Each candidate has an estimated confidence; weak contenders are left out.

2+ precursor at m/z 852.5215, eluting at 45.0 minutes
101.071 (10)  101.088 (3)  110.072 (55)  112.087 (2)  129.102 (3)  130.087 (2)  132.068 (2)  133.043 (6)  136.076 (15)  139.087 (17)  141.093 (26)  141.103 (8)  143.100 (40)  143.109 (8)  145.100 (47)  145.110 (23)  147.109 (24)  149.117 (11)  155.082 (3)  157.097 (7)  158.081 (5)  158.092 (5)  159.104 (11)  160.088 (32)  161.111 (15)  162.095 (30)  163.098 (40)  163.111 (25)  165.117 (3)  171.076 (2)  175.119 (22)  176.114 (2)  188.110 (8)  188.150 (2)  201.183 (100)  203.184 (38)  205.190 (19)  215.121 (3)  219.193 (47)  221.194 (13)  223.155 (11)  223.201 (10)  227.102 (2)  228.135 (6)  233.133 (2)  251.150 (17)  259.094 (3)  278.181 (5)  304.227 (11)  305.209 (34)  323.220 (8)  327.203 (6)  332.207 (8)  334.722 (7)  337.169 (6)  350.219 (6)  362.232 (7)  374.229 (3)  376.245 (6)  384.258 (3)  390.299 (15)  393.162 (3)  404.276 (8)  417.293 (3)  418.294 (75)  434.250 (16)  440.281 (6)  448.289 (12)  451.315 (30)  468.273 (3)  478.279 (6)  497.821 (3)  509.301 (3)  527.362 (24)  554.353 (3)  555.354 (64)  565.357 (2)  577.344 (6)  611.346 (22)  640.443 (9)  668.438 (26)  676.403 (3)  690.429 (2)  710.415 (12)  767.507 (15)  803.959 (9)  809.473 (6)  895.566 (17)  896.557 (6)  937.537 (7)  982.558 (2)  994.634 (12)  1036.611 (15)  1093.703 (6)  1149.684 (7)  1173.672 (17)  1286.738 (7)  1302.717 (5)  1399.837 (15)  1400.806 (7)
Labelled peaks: [(451.315, "y1 +K[+304.2054]"), (611.346, "y2 +C[+57.0215]"), (710.415, "y3 +V"), (809.473, "y4 +V"), (937.537, "y5 +Q"), (1036.611, "y6 +V"), (1149.684, "y7 +I"), (1286.738, "y8 +H"), (418.294, "b1 +[+304.2054]-L"), (555.354, "b2 +H"), (668.438, "b3 +I"), (767.507, "b4 +V"), (384.258, "b4++"), (895.566, "b5 +Q"), (448.289, "b5++"), (994.634, "b6 +V"), (497.821, "b6++"), (1093.703, "b7 +V"), (390.299, "a1"), (527.362, "a2"), (640.443, "a3"), (327.203, "internal-VQV"), (350.219, "internal-HIV"), (478.279, "internal-HIVQ"), (101.071, "Imm-Q"), (110.072, "Imm-H"), (133.043, "Imm-C(cam)"), (305.209, "tag ion")]
Sequence: [+304.2054]-LHIVQVVC[+57.0215]K[+304.2054]
Probability: 0.99
Molecular formula: C63[13C]14H134N20[15N]2O18S
Mass error: -5.5 ppm
Intensity explained: 36%
Bonds covered: 8 of 8
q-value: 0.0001
Taxon: Homo sapiens

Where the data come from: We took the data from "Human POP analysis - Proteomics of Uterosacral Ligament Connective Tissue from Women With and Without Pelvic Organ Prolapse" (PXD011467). Taxonomy: Homo sapiens. Conditions of this sample: material: uterosacral ligament connective tissue. The peptides result from digestion with trypsin. Spectrometer: Q Exactive.